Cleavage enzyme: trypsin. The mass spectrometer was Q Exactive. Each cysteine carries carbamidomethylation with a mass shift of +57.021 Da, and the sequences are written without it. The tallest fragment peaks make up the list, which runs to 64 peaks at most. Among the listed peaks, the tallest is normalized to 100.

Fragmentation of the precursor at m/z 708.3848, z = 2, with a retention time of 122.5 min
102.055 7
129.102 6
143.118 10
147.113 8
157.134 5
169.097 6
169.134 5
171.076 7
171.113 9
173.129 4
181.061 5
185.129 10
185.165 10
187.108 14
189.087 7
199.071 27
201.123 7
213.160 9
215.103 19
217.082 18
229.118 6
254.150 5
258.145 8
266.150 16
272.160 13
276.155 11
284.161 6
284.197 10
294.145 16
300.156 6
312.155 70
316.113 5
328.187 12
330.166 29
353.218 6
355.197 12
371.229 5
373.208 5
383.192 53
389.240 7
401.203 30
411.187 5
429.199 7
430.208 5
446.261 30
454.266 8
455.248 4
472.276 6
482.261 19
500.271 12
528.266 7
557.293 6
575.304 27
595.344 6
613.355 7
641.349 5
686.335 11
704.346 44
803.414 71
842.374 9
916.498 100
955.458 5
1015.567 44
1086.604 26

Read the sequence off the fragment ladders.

The precursor m/z of 708.3848 at charge 2+ translates to a neutral mass of 1414.755 Da.

The y series goes from the C-terminus, and its starting value is water plus a proton (19.018):
y1 147.113: +128.095 = K
y2 276.155: +129.042 = E
y3 389.240: +113.085 = L/I
y4 446.261: +57.021 = G
y5 575.304: +129.043 = E
y6 704.346: +129.042 = E
y7 803.414: +99.068 = V
y8 916.498: +113.084 = L/I
y9 1015.567: +99.069 = V
y10 1086.604: +71.037 = A
From the last y ion up to MH+: 329.16 = a gap, not read here

b ladder from the N-terminus, baseline proton = 1.007:
b2 217.082: +216.075 = a gap that could be D + T, or E + S
b3 330.166: +113.084 = L/I
b4 401.203: +71.037 = A
b5 500.271: +99.068 = V
b6 613.355: +113.084 = L/I

So far the sequence reads [216.075]LAVLVEEGLEK, with masses in place of the unread parts. Each L may be isoleucine.

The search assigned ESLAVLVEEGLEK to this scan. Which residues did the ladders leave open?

Gap 216.075 -> ES (216.075)
Calculated mass 1414.756 Da; observed 1414.755 Da.

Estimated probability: 0.99
Ion assignments: 102.055: a1; 129.102: y1-18; 143.118: int AV-28; 147.113: y1; 157.134: int LA-28; 171.113: int AV; 173.129: int SL-28; 185.129: int LA; 185.165: int VL-28; 189.087: a2; 199.071: b2-18; 201.123: int SL; 213.160: int VL; 217.082: b2; 229.118: int VE; 254.150: int SLA-18; 258.145: y2-18; 272.160: int SLA; 276.155: y2; 284.197: int LAV; 300.156: int EGL; 312.155: b3-18; 316.113: int EEG; 330.166: b3; 371.229: y3-18; 373.208: a4; 383.192: b4-18; 389.240: y3; 401.203: b4; 429.199: int EEGL; 446.261: y4; 472.276: a5; 482.261: b5-18; 500.271: b5; 557.293: y5-18; 575.304: y5; 595.344: b6-18; 613.355: b6; 686.335: y6-18; 704.346: y6; 803.414: y7; 916.498: y8; 1015.567: y9; 1086.604: y10